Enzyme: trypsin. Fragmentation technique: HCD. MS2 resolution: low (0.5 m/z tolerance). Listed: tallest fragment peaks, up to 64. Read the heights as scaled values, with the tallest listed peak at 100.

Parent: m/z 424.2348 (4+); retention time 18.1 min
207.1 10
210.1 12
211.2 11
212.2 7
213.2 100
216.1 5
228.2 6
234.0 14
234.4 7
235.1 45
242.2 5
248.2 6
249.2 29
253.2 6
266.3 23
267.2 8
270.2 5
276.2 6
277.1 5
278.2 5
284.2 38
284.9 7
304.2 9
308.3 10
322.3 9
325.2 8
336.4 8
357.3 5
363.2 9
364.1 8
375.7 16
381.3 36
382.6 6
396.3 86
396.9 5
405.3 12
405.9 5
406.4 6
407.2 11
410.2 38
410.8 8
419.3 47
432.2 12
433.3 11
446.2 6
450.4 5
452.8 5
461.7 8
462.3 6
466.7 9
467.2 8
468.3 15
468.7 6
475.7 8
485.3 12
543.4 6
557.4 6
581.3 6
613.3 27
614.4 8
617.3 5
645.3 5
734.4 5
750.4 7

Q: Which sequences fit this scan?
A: RISQQHSIYISPHK
Match confidence: 0.99
Not ruled out: none found

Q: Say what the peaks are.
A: a2 at 242.2, b2-NH3 at 253.2, y2-H2O at 266.3, b2 at 270.2, y2 at 284.2, b3 at 357.3, y3-H2O at 363.2, b6(2+) at 375.7, y3 at 381.3, b7(2+) at 419.3, b8-H2O(2+) at 466.7, y4 at 468.3, b8(2+) or y12(3+) at 475.7, b4 at 485.3, b9(2+) at 557.4, y5 at 581.3, b5 at 613.3, b5 13C at 614.4, b6 at 750.4

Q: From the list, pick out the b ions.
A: b2, b3, b4, b5, b6, b7 and b9.

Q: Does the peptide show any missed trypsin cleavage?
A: 1, after R1.

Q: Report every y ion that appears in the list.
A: y2, y3, y4 and y5.

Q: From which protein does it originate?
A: Retinoblastoma-like protein 1 (RBL1, P28749), residues 978 to 991.